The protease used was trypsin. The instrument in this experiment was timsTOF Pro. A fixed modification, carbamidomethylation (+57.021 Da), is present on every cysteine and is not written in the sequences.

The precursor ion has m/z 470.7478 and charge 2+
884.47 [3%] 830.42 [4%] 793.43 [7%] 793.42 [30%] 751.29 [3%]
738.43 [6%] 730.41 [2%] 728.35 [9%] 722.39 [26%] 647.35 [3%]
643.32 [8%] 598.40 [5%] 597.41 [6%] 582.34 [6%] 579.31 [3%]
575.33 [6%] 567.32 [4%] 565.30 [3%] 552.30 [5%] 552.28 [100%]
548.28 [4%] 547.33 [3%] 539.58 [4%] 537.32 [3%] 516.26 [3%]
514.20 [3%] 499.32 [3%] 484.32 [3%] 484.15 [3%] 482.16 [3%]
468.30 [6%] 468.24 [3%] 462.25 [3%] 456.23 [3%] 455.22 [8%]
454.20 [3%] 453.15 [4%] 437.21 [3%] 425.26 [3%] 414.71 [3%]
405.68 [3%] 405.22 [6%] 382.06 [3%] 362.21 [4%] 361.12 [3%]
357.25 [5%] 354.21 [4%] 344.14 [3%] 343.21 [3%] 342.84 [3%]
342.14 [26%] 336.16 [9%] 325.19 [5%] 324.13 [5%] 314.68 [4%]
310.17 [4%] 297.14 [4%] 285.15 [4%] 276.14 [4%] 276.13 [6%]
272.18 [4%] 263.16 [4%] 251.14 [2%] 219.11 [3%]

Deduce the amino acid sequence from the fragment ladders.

In neutral form, the 2+ precursor at m/z 470.7478 has a mass of 939.481 Da.

The y ladder begins at 19.018 (water plus a proton) and is read from the C-terminus:
y? 342.14: +323.12 = a gap consistent with H + W
y? 455.22: +113.08 = L/I
y? 552.28: +97.06 = P
y? 722.39: +170.11 = a gap consistent with A + V, or G + L/I
y? 793.42: +71.03 = A
From the last y ion to the intact peptide (MH+): 147.07 = F

The b ions, taken from the N-terminus, build up from a proton (1.007):
b2 219.11: +218.10 = a gap consistent with A + F
b3 276.13: +57.02 = G
b? 793.43: +517.30 = unidentified residues
Interval from the last b ion to the full peptide (MH+ less H2O): 129.05 = E

Joining the ladders at b 276.13 and y 552.28: 113.09 = L/I
Joining the ladders at b 793.43 and y 342.14: 194.07 = a gap consistent with G + H

Together the steps give FAGLPL[194.07]E, with each open stretch written as its mass. Any L could be I.

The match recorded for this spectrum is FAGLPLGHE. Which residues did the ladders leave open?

Gap 194.07 -> GH (194.080)
Its calculated mass is 939.481 Da, and the precursor gives 939.481.

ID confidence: almost certain, 99%
Marked peaks:
219.11 b(2)
276.13 b(3)
324.13 y(3)-H2O
342.14 y(3)
437.21 y(4)-H2O
455.22 y(4)
552.28 y(5)
647.35 y(6)-H2O
722.39 y(7)
793.42 y(8)
793.43 b(8)